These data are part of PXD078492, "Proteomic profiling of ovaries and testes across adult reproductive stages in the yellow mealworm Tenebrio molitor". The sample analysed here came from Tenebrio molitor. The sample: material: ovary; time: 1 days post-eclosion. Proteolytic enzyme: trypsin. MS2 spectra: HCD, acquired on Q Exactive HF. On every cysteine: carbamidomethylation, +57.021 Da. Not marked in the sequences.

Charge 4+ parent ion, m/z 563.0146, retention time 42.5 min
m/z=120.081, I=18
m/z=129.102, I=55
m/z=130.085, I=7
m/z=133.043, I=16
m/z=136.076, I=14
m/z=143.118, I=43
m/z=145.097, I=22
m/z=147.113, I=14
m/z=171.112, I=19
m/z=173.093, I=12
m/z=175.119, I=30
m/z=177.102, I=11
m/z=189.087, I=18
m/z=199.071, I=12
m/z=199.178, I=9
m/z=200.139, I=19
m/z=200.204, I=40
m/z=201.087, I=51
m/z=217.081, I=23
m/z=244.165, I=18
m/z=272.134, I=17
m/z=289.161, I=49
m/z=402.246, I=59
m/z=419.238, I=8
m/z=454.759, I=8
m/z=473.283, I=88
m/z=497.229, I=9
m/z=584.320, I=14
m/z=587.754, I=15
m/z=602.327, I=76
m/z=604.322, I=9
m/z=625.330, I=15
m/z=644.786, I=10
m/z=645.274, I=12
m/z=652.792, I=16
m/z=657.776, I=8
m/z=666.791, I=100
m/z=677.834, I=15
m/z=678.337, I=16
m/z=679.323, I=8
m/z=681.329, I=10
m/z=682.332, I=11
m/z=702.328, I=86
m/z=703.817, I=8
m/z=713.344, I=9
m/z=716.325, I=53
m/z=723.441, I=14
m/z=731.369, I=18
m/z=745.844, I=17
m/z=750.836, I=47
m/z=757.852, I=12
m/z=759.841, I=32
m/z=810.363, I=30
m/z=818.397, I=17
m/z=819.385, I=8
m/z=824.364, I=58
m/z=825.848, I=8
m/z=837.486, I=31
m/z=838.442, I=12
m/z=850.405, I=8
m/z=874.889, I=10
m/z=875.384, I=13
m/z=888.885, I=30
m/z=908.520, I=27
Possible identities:
#1 WREECRQETGVSEEAINR, probability 0.99
Formula: C91H145N31O34S
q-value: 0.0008
Neutral mass: 2248.029 Da
Order not shown by the fragments: W1-E8, T9-G10
Interpreted peaks: [(133.043, "imm. C(cam)"), (173.093, "int. EA-CO"), (175.119, "y1"), (189.087, "int. SE-CO"), (199.071, "int. SE-H2O"), (201.087, "int. EA"), (217.081, "int. SE"), (272.134, "y2-NH3"), (289.161, "y2"), (402.246, "y3"), (473.283, "y4"), (584.320, "y5-H2O"), (587.754, "b8++"), (602.327, "y5"), (666.791, "b10++"), (716.325, "b11++"), (731.369, "y6"), (750.836, "b12-H2O++"), (759.841, "b12++"), (818.397, "y7"), (824.364, "b13++"), (888.885, "b14++")]